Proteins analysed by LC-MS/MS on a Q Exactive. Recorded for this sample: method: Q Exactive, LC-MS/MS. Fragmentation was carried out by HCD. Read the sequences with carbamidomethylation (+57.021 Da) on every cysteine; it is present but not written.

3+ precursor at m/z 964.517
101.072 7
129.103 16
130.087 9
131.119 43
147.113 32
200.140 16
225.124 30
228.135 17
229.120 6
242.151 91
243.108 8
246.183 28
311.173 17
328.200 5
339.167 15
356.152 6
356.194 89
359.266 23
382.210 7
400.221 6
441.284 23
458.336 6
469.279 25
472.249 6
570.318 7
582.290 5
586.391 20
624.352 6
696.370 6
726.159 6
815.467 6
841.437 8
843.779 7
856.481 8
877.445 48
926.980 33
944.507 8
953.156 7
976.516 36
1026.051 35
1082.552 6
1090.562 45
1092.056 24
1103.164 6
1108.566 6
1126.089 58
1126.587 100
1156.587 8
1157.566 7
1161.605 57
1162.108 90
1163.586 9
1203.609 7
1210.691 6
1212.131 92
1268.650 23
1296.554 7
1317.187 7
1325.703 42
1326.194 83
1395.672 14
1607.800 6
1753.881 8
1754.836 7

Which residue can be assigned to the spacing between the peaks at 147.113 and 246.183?
A gap of 99.070 fits valine (V), residue mass 99.068.

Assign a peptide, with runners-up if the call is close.
LQNLTAAEVVVPRDQTPDENDQVIVK
Confidence: 99%
Alternatives: none

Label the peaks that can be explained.
101.072 imm Q; 129.103 y1-18; 130.087 y1-17; 147.113 y1; 200.140 internal NL-28; 225.124 b2-17; 228.135 internal NL; 229.120 internal EV; 242.151 b2; 243.108 internal QN; 246.183 y2; 328.200 a3; 339.167 b3-17; 356.194 b3; 359.266 y3; 400.221 internal NLTA; 441.284 a4; 458.336 y4; 469.279 b4; 586.391 y5; 815.467 y7; 841.437 b8; 877.445 y15^2; 926.980 y16^2; 944.507 y8; 976.516 y17^2; 1026.051 y18^2; 1090.562 y19^2; 1126.089 y20^2; 1126.587 y20^2+i; 1156.587 y10; 1161.605 y21^2; 1162.108 y21^2+i; 1203.609 y22-17^2; 1212.131 y22^2; 1317.187 y24-17^2; 1325.703 y24^2; 1326.194 y24^2+i; 1753.881 y15

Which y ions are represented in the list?
y1, y2, y3, y4, y5, y7, y8, y10, y15, y16, y17, y18, y19, y20, y21, y22 and y24.

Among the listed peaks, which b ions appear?
b2, b3, b4 and b8.